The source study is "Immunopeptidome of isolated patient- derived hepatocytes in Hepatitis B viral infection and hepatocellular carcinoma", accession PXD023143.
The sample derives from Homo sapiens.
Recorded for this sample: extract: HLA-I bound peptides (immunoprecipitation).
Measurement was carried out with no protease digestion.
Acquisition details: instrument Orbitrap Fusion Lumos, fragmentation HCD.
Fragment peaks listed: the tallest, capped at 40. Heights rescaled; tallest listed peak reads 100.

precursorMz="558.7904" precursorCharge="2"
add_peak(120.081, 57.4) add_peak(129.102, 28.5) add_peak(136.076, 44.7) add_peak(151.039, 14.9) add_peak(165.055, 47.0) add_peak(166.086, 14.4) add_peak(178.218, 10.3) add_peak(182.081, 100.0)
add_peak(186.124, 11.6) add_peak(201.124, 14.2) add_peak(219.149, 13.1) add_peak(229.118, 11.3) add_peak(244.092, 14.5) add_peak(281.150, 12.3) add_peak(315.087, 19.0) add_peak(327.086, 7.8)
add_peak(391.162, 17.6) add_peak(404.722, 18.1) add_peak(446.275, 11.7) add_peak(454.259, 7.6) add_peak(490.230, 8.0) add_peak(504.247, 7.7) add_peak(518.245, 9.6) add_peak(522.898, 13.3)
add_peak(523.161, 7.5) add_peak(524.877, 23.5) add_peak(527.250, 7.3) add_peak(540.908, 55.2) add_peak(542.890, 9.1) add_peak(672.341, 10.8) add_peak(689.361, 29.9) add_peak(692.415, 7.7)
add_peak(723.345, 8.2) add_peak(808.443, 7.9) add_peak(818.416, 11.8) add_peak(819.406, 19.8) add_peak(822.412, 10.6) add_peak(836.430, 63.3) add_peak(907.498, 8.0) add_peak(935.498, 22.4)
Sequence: GKFIDQFVY 99%
Molecular formula: C55H77N11O14
Calculated monoisotopic mass: 1115.5651 Da
Precursor error: +1.0 ppm
Backbone bonds with an ion: 5 of 8
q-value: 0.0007
Source protein: Histone-lysine N-methyltransferase NSD3 (NSD3, Q9BZ95)
Observed mass: 1115.566 Da
Order not fixed by the main ion series: G1-K2, F3-I4, D5-Q6
Peak annotations: 120.081 = F immonium; 136.076 = Y immonium; 182.081 = y1; 186.124 = b2; 201.124 = internal ID-CO; 229.118 = internal ID; 244.092 = internal DQ; 281.150 = y2; 391.162 = internal DQF; 446.275 = b4; 490.230 = internal DQFV; 504.247 = internal FIDQ; 672.341 = b6-NH3; 689.361 = b6; 818.416 = b7-H2O; 819.406 = b7-NH3; 836.430 = b7; 907.498 = a8; 935.498 = b8